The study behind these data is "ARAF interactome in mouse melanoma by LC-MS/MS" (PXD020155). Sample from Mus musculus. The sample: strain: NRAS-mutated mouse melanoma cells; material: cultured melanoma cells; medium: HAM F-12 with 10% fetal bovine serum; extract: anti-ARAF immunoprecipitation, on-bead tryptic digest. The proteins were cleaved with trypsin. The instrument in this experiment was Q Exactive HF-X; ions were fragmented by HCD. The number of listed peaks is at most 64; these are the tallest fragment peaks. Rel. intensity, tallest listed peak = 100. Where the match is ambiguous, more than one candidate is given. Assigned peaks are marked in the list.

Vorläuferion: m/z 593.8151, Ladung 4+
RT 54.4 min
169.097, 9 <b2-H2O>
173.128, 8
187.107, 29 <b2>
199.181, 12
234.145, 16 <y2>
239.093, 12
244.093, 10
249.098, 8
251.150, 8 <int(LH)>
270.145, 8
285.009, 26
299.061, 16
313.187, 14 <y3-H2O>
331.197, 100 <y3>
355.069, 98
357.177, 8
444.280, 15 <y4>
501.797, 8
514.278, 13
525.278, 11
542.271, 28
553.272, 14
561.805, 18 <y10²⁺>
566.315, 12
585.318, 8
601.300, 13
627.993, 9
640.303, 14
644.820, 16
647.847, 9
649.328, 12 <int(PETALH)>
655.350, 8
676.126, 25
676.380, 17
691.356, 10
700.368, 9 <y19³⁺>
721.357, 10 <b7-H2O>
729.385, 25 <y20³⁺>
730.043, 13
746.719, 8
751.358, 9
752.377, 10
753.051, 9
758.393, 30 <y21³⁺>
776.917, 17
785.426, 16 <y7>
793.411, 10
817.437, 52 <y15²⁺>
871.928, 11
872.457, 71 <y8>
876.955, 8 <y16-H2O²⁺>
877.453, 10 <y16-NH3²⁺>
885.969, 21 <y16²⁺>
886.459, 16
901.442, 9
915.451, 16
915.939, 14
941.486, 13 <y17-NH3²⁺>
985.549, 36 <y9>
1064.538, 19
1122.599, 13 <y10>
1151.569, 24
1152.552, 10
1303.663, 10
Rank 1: VSSSIQHPETALHISGFHLPSK (near certain)
Mods: none | Formula: C106H166N30O32 | Calculated monoisotopic mass: 2371.2284 Da | Mass error: +1.2 ppm | Share of listed intensity explained: 46% | Backbone bonds with an ion: 12 of 21 | Protein's organism: Mus musculus | Residues whose order the peaks leave open: S4-Q6, P8-L12, G16-H18, S21-K22